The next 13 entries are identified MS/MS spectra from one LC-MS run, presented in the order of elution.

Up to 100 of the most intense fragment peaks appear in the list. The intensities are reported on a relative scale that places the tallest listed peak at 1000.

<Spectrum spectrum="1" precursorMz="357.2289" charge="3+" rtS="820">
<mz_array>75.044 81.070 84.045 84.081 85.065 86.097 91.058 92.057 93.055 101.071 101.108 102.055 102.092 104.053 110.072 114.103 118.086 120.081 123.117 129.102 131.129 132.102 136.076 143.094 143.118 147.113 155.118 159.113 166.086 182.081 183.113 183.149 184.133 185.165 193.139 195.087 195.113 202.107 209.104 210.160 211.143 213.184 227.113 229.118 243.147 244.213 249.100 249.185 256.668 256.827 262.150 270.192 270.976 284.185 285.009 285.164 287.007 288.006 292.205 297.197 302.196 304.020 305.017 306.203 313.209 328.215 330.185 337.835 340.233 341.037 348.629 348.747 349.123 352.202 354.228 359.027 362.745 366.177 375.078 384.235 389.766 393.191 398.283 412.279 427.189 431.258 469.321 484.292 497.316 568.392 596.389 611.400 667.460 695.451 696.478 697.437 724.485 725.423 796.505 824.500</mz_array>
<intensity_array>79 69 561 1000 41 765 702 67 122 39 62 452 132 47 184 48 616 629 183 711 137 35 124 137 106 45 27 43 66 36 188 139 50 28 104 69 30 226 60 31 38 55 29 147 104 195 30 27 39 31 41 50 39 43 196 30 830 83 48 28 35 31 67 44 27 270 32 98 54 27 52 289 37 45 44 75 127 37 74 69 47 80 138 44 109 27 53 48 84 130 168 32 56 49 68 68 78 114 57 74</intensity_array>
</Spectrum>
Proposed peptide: KVAGRVIVEV (confidence 0.99)
Modifications: none; Share of listed intensity explained: 31%; Protein match: Thioredoxin-interacting protein (TXNIP, Q9H3M7)
Fragment matches: {"immonium E-H2O": 84.045, "immonium K-NH3": 84.081, "immonium L/I": 86.097, "a1+": 101.108, "immonium E": 102.055, "y1+": 118.086, "b2-H2O+": 210.160, "b2-NH3+": 211.143, "y2-H2O+": 229.118, "b5++": 256.668, "b6-H2O++": 297.197, "b6++": 306.203, "b7-NH3++": 354.228, "b7++": 362.745, "b8++": 412.279, "b6+": 611.400, "b7+": 724.485, "y8-H2O+": 824.500}

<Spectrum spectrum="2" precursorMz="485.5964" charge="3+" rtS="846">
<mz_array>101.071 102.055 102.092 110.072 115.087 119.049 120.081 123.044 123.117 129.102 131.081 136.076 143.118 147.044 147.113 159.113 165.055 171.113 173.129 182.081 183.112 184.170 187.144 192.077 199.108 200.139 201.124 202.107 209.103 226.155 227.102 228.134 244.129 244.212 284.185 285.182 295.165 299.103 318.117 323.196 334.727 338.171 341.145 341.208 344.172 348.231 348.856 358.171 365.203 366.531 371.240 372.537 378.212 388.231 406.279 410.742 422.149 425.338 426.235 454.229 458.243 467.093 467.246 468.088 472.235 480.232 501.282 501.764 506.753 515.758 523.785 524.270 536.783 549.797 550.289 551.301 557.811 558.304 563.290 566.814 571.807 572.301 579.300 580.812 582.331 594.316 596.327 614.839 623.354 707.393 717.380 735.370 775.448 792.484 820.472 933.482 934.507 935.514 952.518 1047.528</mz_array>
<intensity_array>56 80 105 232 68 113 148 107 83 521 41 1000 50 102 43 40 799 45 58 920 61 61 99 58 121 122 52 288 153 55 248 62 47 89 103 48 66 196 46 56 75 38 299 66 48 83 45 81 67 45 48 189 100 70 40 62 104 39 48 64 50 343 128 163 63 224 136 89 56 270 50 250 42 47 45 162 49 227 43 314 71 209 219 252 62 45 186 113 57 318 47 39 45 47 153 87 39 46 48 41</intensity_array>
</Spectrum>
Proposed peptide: AHRDVKPENLLY (confidence 0.99)
Modifications: none; Share of listed intensity explained: 41%
Fragment matches: {"immonium E": 102.055, "immonium H": 110.072, "immonium Y": 136.076, "y1+": 182.081, "b2+": 209.103, "y2+": 295.165, "int. PEN": 341.145, "b3+": 365.203, "int. PENL": 454.229, "b8-H2O++": 458.243, "b8++": 467.246, "b4+": 480.232, "b9-NH3++": 515.758, "b9++": 524.270, "y9-H2O++": 536.783, "a5+": 551.301, "b10-H2O++": 571.807, "b10-NH3++": 572.301, "b5+": 579.300, "b10++": 580.812, "y10-H2O++": 614.839, "b6+": 707.393, "b8+": 933.482, "b9+": 1047.528}

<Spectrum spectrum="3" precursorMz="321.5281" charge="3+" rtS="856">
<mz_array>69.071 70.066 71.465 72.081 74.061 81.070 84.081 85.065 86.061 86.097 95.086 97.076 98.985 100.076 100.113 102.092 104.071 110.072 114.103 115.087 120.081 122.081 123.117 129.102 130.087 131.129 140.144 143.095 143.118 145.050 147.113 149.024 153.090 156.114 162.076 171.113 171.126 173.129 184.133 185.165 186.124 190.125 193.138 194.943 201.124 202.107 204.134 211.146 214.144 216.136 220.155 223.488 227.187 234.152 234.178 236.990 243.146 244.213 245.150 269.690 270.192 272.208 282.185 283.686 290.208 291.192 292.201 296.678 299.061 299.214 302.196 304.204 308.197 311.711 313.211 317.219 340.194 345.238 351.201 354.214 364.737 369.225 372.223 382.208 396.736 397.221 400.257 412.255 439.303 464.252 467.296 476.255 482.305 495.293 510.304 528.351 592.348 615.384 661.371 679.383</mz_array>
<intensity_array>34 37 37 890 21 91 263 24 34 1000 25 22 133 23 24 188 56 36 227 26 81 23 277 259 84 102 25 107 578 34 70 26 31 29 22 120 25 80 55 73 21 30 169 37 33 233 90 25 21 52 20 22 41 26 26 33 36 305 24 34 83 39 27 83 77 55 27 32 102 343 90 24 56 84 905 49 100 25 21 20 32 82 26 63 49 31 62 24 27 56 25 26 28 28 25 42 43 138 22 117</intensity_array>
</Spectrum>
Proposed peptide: AVLSKM(+15.99)LGK (confidence 0.99)
Modifications: oxidation on M6; Share of listed intensity explained: 43%; Protein match: Transcription factor SOX-18 (SOX18, P35713)
Fragment matches: {"immonium V": 72.081, "y1++": 74.061, "immonium K-NH3": 84.081, "immonium L/I": 86.097, "y1-H2O+": 129.102, "y1-NH3+": 130.087, "a2+": 143.118, "y1+": 147.113, "b2+": 171.113, "y2-H2O+": 186.124, "y2+": 204.134, "y5++": 296.678, "y6-CH4SO++": 308.197, "y3+": 317.219, "y6++": 340.194, "y7-CH4SO++": 364.737, "y7++": 396.736, "y4-CH4SO+": 400.257, "y4+": 464.252, "int. LSKM(+15.99)": 476.255, "y5-CH4SO+": 528.351, "y5+": 592.348, "y6-CH4SO+": 615.384, "y6-H2O+": 661.371, "y6+": 679.383}

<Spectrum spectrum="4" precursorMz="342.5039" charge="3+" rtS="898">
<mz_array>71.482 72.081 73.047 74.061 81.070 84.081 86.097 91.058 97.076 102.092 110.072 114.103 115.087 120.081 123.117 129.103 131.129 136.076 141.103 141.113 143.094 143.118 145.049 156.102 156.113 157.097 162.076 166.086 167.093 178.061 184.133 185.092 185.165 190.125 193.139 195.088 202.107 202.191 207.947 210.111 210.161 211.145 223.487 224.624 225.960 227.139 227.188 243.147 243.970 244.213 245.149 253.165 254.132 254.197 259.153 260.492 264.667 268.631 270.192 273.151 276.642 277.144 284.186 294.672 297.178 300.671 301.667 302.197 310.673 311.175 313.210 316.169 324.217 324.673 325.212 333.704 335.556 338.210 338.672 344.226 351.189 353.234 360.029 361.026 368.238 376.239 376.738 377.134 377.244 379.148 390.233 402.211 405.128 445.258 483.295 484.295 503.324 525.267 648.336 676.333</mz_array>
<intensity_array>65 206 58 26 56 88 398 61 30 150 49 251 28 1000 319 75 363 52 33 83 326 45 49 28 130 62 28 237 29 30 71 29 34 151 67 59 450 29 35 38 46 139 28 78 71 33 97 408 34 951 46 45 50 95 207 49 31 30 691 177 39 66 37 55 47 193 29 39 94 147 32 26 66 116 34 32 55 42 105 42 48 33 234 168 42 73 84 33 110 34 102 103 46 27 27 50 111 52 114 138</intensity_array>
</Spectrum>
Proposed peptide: GHRPPMPSF (confidence 0.99)
Modifications: none; Share of listed intensity explained: 18%
Fragment matches: {"immonium H": 110.072, "immonium F": 120.081, "y1+": 166.086, "a2+": 167.093, "b2+": 195.088, "b4++": 224.624, "b5++": 273.151, "b6++": 338.672, "b3+": 351.189, "a6+": 648.336, "b6+": 676.333}

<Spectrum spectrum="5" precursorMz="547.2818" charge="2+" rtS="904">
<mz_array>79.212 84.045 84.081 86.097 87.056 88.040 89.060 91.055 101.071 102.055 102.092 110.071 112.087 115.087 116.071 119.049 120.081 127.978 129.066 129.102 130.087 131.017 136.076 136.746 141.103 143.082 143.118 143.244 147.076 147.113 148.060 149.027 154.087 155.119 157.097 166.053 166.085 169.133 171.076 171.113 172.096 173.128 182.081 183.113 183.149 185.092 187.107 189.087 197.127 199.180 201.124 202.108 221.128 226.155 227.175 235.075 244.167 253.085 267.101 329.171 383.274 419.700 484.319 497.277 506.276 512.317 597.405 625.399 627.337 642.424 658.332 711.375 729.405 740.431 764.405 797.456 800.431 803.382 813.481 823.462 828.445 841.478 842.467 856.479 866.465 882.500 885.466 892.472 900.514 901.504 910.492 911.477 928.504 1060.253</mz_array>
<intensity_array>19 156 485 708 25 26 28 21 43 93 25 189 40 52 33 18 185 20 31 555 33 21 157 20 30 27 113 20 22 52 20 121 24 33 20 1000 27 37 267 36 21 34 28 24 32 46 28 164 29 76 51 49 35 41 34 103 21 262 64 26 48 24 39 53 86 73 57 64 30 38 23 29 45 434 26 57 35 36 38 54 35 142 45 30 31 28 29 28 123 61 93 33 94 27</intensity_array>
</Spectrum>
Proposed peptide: ILRELDTSM(+15.99) (confidence 0.99)
Modifications: oxidation on M9; Share of listed intensity explained: 49%; Protein match: SERTA domain-containing protein 3 (SERTAD3, Q9UJW9)
Fragment matches: {"immonium E-H2O": 84.045, "immonium L/I": 86.097, "immonium D": 88.040, "immonium E": 102.055, "immonium R-NH3": 112.087, "y1+": 166.053, "y2-CH4SO+": 189.087, "a2+": 199.180, "b2+": 227.175, "y2-H2O+": 235.075, "y2+": 253.085, "b3+": 383.274, "b4+": 512.317, "a5+": 597.405, "b5+": 625.399, "b6+": 740.431, "y7-CH4SO+": 803.382, "a7+": 813.481, "b7-H2O+": 823.462, "b7+": 841.478, "a8+": 900.514, "b8-H2O+": 910.492, "b8-NH3+": 911.477, "b8+": 928.504}

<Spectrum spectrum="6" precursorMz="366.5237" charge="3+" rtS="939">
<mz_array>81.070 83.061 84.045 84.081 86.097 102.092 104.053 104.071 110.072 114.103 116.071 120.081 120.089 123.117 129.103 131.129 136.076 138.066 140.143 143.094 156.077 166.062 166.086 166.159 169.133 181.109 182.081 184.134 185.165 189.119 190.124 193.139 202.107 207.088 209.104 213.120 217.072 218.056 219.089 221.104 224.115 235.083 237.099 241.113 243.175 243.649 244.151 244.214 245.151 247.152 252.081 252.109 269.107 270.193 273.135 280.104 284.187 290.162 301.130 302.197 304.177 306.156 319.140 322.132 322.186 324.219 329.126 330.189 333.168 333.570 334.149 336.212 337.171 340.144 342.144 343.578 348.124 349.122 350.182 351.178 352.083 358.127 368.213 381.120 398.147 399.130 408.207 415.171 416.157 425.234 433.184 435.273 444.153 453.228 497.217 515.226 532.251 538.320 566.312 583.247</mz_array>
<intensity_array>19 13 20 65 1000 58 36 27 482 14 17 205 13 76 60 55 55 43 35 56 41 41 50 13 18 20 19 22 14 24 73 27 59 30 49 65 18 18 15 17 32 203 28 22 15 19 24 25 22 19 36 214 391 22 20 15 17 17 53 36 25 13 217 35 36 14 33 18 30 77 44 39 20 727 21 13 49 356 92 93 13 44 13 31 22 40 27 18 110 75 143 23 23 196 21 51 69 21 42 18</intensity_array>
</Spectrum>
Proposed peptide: MHALLVNHY (confidence 0.99)
Modifications: none; Share of listed intensity explained: 59%; Protein match: All-trans-retinol 13,14-reductase (RETSAT, Q6NUM9)
Fragment matches: {"immonium L/I": 86.097, "immonium M": 104.053, "immonium H": 110.072, "immonium Y": 136.076, "int. HA-CO": 181.109, "y1+": 182.081, "int. HA": 209.104, "int. NH-CO": 224.115, "a2+": 241.113, "int. NH": 252.109, "b2+": 269.107, "y2-H2O+": 301.130, "y2+": 319.140, "b3-H2O+": 322.132, "int. HAL": 322.186, "b3+": 340.144, "int. VNH": 351.178, "y3-H2O+": 415.171, "y3-NH3+": 416.157, "a4+": 425.234, "y3+": 433.184, "int. HALL": 435.273, "b4+": 453.228, "y4-NH3+": 515.226, "y4+": 532.251, "a5+": 538.320, "b5+": 566.312}

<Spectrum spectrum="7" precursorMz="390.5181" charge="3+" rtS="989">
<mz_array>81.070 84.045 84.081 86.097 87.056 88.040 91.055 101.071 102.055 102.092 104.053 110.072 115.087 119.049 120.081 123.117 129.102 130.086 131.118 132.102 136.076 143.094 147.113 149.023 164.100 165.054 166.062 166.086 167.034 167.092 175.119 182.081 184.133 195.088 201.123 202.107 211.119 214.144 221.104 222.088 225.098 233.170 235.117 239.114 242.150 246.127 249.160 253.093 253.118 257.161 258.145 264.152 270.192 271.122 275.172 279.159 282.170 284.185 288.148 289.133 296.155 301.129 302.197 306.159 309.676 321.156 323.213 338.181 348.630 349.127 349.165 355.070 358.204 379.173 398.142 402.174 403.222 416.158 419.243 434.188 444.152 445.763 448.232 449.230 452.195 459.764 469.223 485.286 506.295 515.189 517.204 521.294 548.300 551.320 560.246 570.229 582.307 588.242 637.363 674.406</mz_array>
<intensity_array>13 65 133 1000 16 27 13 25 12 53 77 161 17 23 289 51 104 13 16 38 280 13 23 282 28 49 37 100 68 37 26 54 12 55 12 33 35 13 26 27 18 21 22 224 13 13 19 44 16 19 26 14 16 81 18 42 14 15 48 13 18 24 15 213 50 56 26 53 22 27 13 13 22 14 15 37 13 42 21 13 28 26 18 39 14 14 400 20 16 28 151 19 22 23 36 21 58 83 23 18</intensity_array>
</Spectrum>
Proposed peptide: THYDAIMRY (confidence 0.99)
Modifications: none; Share of listed intensity explained: 50%; Protein match: ER degradation-enhancing alpha-mannosidase-like protein 3 (EDEM3, Q9BZQ6)
Fragment matches: {"immonium L/I": 86.097, "immonium D": 88.040, "immonium M": 104.053, "immonium H": 110.072, "immonium Y": 136.076, "y1+": 182.081, "a2+": 211.119, "b2-H2O+": 221.104, "y3++": 235.117, "b2+": 239.114, "int. MR": 288.148, "int. HY": 301.129, "y2-NH3+": 321.156, "y2+": 338.181, "b3+": 402.174, "int. HYD": 416.158, "y3-NH3+": 452.195, "y3+": 469.223, "b4+": 517.204, "a5+": 560.246, "b5-H2O+": 570.229, "y4+": 582.307, "b5+": 588.242}

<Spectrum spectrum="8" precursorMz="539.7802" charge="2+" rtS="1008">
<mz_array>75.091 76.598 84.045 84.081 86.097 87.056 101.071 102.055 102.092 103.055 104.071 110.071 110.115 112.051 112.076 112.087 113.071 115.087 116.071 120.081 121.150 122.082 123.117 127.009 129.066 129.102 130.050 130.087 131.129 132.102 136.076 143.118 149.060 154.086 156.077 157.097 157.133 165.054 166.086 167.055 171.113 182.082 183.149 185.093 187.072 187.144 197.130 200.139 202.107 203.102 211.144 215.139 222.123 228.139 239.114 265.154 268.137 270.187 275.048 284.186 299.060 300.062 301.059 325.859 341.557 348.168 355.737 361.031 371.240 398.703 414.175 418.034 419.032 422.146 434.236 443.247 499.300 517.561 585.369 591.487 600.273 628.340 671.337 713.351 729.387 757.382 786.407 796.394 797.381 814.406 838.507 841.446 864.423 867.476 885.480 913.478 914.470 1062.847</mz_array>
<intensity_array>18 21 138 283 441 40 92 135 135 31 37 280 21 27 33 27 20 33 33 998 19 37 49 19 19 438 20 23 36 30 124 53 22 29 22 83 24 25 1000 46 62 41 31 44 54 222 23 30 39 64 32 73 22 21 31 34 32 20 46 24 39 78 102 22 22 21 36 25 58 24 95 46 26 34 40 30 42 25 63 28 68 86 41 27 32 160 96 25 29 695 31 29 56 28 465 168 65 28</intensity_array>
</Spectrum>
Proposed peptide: TIRQEEGVF (confidence 0.99)
Modifications: none; Share of listed intensity explained: 64%; Protein match: Mitochondrial outer membrane protein SLC25A46 (SLC25A46, Q96AG3)
Fragment matches: {"immonium E-H2O": 84.045, "immonium L/I": 86.097, "immonium Q": 101.071, "immonium E": 102.055, "immonium R-NH3": 112.087, "immonium F": 120.081, "int. GV-CO": 129.102, "int. GV": 157.097, "y1+": 166.086, "int. EG": 187.072, "a2+": 187.144, "b2-H2O+": 197.130, "b2+": 215.139, "y2+": 265.154, "b3+": 371.240, "b7-H2O++": 398.703, "b4+": 499.300, "b5+": 628.340, "a6+": 729.387, "b6+": 757.382, "a7+": 786.407, "b7-H2O+": 796.394, "b7-NH3+": 797.381, "b7+": 814.406, "y7+": 864.423, "a8+": 885.480, "b8+": 913.478}

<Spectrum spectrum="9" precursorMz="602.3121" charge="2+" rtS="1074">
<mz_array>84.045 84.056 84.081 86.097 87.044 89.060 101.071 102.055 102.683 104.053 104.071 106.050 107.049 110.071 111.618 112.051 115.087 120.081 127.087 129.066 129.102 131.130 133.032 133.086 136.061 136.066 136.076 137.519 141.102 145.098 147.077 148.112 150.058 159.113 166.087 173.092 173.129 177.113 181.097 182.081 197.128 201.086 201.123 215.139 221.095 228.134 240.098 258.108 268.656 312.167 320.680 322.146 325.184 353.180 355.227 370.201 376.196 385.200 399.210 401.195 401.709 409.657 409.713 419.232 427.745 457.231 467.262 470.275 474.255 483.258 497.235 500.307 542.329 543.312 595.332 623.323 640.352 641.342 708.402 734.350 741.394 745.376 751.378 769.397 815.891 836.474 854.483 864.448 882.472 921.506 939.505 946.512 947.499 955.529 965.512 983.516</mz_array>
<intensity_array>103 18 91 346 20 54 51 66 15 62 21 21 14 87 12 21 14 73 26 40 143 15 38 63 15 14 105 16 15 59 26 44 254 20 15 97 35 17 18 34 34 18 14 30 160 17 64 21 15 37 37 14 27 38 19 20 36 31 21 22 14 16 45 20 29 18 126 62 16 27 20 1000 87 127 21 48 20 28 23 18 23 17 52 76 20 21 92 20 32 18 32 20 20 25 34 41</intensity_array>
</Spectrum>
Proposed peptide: EQIRNQLTAM (confidence 0.99)
Modifications: none; Share of listed intensity explained: 34%; Protein match: Eukaryotic translation initiation factor 3 subunit A (EIF3A, Q14152)
Fragment matches: {"immonium E-H2O": 84.045, "immonium L/I": 86.097, "immonium Q": 101.071, "a1+": 102.055, "immonium M": 104.053, "y1+": 150.058, "y2+": 221.095, "b2-H2O+": 240.098, "b2+": 258.108, "b5-H2O++": 312.167, "y3+": 322.146, "b3-H2O+": 353.180, "b6-H2O++": 376.196, "b6++": 385.200, "int. RNQ": 399.210, "b8-H2O++": 483.258, "b5-H2O+": 623.323, "b5+": 641.342, "b6-H2O+": 751.378, "b6+": 769.397, "a7+": 854.483, "b7+": 882.472, "y8+": 946.512, "a8+": 955.529, "b8-H2O+": 965.512, "b8+": 983.516}

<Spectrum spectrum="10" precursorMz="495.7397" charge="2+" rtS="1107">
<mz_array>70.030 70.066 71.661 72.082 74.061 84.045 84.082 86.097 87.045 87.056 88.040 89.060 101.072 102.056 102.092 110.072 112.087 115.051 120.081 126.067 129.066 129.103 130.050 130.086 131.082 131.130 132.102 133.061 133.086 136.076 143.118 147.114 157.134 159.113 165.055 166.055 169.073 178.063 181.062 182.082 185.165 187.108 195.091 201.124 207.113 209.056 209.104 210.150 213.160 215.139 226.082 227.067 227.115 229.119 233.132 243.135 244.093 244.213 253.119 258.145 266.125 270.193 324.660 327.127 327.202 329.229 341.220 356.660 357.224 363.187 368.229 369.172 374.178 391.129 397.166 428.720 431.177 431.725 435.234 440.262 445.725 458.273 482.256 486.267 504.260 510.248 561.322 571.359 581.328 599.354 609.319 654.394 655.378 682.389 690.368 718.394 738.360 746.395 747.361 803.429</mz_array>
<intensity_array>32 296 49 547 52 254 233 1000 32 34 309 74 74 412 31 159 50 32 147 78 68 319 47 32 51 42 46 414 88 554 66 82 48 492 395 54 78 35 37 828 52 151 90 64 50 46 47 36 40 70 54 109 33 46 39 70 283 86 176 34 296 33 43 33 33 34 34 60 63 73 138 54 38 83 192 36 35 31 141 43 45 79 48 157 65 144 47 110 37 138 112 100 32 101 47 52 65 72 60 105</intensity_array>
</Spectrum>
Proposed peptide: GHAMIVEAY (confidence 0.99)
Modifications: none; Share of listed intensity explained: 40%; Protein match: Trifunctional enzyme subunit beta, mitochondrial (HADHB, P55084)
Fragment matches: {"immonium V": 72.082, "immonium E-H2O": 84.045, "immonium L/I": 86.097, "immonium E": 102.056, "immonium H": 110.072, "immonium Y": 136.076, "y1+": 182.082, "b2+": 195.091, "y2+": 253.119, "b3+": 266.125, "a4+": 369.172, "b4+": 397.166, "a5+": 482.256, "b5+": 510.248, "a6+": 581.328, "b6+": 609.319, "b7+": 738.360}

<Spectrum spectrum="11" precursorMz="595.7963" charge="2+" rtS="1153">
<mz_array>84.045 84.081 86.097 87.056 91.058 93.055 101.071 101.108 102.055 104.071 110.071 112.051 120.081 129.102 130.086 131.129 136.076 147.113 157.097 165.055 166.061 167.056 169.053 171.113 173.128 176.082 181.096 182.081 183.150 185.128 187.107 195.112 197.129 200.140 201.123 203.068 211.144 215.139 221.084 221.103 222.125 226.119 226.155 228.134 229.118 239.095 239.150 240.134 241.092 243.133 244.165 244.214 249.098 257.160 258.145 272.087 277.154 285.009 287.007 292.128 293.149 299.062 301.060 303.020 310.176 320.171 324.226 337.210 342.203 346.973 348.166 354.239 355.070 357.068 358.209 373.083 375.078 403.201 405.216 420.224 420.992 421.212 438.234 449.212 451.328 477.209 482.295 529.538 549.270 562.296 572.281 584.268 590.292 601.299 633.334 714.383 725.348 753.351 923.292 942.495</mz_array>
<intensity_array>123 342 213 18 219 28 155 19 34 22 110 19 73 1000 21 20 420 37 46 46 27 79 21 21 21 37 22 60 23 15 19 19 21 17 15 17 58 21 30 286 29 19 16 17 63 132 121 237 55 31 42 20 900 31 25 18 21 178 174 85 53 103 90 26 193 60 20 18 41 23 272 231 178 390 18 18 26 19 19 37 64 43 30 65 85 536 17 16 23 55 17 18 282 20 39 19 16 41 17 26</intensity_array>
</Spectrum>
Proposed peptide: (-17.03)-QHVELYQKY (confidence 0.99)
Modifications: cyclisation to pyroglutamate on the N-terminus; Share of listed intensity explained: 51%; Protein match: Transforming growth factor beta-1 proprotein (TGFB1, P01137)
Fragment matches: {"a1+": 84.045, "immonium K-NH3": 84.081, "immonium L/I": 86.097, "immonium Q": 101.071, "immonium K": 101.108, "immonium E": 102.055, "immonium H": 110.071, "immonium Y": 136.076, "y1+": 182.081, "int. VE-CO": 201.123, "int. EL-CO": 215.139, "a2+": 221.103, "int. VE": 229.118, "int. EL": 243.133, "b2+": 249.098, "int. QK": 257.160, "int. LY": 277.154, "int. YQ": 292.128, "y2-NH3+": 293.149, "y2+": 310.176, "a3+": 320.171, "int. VEL": 342.203, "b3+": 348.166, "int. LYQ": 405.216, "y3-H2O+": 420.224, "y3-NH3+": 421.212, "y3+": 438.234, "a4+": 449.212, "b4+": 477.209, "a5+": 562.296, "b5-H2O+": 572.281, "y4-NH3+": 584.268, "b5+": 590.292, "y4+": 601.299, "y5+": 714.383, "b6+": 753.351, "y7+": 942.495}

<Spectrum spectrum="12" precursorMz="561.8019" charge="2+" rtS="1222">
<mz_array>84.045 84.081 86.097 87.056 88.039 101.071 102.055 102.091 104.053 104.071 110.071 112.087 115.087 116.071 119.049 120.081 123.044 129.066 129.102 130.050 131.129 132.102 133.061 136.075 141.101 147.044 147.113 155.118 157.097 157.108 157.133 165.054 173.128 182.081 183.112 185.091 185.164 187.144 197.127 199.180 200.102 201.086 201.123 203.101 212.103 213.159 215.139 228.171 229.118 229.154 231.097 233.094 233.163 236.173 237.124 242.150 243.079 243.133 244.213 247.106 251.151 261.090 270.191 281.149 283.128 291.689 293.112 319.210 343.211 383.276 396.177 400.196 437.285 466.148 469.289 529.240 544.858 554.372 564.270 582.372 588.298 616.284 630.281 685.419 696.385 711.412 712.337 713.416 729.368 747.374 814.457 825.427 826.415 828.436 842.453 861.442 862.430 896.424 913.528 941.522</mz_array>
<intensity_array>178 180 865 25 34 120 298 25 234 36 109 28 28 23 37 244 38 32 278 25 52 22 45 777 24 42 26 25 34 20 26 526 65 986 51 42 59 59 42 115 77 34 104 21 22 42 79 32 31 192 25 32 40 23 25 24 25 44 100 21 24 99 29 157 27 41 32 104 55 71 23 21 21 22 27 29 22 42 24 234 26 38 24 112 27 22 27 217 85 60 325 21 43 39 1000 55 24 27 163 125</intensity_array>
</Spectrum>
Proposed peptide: ILRAQMEVY (confidence 0.99)
Modifications: none; Share of listed intensity explained: 63%; Protein match: Optineurin (OPTN, Q96CV9)
Fragment matches: {"immonium E-H2O": 84.045, "immonium L/I": 86.097, "immonium Q": 101.071, "immonium E": 102.055, "immonium M": 104.053, "immonium R-NH3": 112.087, "immonium Y": 136.075, "y1+": 182.081, "a2+": 199.180, "int. AQ": 200.102, "int. EV-CO": 201.123, "int. EV": 229.118, "int. ME-CO": 233.094, "int. ME-H2O": 243.079, "int. ME": 261.090, "int. LR": 270.191, "y2+": 281.149, "b5++": 291.689, "b3+": 383.276, "b4-NH3+": 437.285, "int. LRAQ": 469.289, "a5+": 554.372, "b5+": 582.372, "a6+": 685.419, "b6-NH3+": 696.385, "b6+": 713.416, "a7+": 814.457, "b7-NH3+": 825.427, "b7+": 842.453, "y7+": 896.424, "a8+": 913.528, "b8+": 941.522}

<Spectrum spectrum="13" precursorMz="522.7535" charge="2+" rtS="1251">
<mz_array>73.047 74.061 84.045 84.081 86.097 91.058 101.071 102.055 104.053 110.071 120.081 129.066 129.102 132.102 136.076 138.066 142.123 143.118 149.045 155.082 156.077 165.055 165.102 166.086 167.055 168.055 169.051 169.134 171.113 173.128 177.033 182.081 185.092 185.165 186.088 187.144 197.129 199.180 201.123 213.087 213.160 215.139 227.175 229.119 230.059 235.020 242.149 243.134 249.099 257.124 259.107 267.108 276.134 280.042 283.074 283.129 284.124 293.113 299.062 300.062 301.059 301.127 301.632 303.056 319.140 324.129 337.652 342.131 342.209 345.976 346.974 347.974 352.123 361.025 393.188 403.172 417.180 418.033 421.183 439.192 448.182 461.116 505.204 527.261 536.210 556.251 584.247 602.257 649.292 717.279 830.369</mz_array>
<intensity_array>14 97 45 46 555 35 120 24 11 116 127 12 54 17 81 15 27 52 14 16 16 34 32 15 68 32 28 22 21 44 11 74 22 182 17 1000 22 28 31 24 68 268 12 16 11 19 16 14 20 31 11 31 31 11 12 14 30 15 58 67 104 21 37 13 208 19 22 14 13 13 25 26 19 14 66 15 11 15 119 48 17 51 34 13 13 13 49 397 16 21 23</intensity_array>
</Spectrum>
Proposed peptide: TLLDPGEHY (confidence 0.99)
Modifications: none; Share of listed intensity explained: 64%; Protein match: Oncostatin-M-specific receptor subunit beta (OSMR, Q99650)
Fragment matches: {"a1+": 74.061, "immonium E-H2O": 84.045, "immonium L/I": 86.097, "immonium E": 102.055, "immonium H": 110.071, "immonium Y": 136.076, "int. PG": 155.082, "y1+": 182.081, "int. DP-CO": 185.092, "a2+": 187.144, "b2-H2O+": 197.129, "int. LL-CO": 199.180, "int. LD-CO": 201.123, "int. DP": 213.087, "b2+": 215.139, "int. LL": 227.175, "int. LD": 229.119, "int. EH-H2O": 249.099, "int. EH": 267.108, "int. PGE": 284.124, "y2-H2O+": 301.127, "y5++": 301.632, "y2+": 319.140, "int. GEH": 324.129, "int. PGEH": 421.183, "y3+": 448.182, "y4+": 505.204, "y5-H2O+": 584.247, "y5+": 602.257, "y6+": 717.279, "y7+": 830.369}

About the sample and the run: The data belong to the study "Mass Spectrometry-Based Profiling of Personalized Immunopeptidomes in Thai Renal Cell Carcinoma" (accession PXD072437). The analysed material came from Homo sapiens. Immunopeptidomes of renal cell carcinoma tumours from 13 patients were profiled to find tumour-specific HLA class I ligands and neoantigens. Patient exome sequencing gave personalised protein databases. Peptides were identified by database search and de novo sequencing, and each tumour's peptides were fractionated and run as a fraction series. These are peptides measured without any protease digest. The instrument used was Q Exactive HF.